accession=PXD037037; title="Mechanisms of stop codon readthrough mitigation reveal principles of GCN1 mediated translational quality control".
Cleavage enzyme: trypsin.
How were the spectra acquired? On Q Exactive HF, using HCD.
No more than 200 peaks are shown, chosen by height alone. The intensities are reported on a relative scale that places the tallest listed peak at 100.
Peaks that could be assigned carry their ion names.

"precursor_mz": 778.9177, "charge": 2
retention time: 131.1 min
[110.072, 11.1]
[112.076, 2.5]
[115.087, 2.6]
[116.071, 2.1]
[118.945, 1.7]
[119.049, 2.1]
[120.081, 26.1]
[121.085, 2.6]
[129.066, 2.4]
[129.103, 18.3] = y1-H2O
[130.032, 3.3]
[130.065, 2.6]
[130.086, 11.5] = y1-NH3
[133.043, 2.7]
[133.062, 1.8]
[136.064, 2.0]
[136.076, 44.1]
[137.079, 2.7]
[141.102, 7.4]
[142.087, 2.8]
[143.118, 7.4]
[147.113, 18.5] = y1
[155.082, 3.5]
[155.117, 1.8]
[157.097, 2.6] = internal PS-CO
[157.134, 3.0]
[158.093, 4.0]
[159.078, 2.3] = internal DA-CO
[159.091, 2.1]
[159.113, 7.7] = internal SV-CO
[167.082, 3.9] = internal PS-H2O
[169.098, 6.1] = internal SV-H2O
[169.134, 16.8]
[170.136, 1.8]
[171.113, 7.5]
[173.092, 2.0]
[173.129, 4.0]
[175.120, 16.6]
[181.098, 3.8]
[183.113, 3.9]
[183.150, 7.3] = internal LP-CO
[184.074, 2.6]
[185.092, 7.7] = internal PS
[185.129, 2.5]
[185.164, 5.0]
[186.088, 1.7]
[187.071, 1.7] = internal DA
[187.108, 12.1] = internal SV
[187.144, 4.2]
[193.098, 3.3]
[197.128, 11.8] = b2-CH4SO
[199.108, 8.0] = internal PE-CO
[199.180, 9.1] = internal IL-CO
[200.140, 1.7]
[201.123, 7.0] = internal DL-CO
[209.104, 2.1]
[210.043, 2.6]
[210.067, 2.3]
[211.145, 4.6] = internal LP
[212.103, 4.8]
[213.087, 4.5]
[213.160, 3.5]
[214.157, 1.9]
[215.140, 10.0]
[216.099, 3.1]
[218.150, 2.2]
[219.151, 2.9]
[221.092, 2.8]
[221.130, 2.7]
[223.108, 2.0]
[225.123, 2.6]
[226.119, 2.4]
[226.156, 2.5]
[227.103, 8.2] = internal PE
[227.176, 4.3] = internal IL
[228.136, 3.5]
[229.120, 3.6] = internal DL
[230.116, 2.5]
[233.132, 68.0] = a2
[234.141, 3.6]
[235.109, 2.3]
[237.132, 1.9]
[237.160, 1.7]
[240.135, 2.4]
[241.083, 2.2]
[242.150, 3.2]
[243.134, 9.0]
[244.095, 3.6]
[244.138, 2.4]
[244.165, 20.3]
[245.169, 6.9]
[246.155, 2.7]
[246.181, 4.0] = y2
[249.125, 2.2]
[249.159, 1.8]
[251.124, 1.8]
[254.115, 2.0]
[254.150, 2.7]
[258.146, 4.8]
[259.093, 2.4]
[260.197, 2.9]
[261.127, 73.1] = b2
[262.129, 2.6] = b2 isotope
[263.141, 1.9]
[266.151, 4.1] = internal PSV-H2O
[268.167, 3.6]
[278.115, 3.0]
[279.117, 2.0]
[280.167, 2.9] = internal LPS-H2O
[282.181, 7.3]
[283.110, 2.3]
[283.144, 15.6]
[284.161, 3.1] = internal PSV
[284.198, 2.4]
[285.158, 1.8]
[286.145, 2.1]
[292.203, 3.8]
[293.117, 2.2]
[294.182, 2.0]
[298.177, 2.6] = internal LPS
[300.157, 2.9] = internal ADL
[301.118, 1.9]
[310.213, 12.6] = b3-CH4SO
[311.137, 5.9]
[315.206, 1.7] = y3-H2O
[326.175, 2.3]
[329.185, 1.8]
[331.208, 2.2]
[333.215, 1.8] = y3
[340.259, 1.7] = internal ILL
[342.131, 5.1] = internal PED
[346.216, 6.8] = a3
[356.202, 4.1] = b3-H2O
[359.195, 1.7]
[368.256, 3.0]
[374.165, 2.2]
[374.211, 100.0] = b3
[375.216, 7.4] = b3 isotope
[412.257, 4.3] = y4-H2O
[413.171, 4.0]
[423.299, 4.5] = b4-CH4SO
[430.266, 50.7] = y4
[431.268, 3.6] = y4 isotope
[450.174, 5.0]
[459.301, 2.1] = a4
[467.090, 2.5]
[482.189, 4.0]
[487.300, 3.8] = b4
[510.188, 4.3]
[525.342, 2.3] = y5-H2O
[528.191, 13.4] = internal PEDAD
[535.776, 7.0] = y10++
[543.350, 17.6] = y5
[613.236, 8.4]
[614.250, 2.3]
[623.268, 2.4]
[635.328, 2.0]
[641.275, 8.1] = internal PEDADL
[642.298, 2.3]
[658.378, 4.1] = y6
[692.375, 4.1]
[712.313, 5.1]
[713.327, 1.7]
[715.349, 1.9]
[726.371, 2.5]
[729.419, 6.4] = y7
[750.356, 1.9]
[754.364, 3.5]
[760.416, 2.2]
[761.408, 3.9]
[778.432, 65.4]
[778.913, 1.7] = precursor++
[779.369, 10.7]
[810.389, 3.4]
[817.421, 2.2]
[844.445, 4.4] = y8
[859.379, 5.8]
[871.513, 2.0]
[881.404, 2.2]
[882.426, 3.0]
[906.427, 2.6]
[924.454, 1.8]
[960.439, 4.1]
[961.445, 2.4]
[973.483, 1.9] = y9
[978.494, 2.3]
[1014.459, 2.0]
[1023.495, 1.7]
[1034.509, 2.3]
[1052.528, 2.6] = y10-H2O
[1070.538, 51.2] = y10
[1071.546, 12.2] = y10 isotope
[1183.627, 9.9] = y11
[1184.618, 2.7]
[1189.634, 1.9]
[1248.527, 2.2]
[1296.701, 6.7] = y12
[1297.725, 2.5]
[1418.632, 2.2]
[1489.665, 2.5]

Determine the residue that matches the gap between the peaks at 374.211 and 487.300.
The observed gap, 113.089, agrees with the residue mass of leucine or isoleucine (L/I), 113.084.

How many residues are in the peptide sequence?
Number of residues: 14.

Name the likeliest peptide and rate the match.
M(+15.99)ILLPEDADLPSVK (secure)

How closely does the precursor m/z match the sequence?
Calculation gives m/z 778.9156, hence an error of +2.6 ppm.

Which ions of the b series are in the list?
b2, b3 and b4.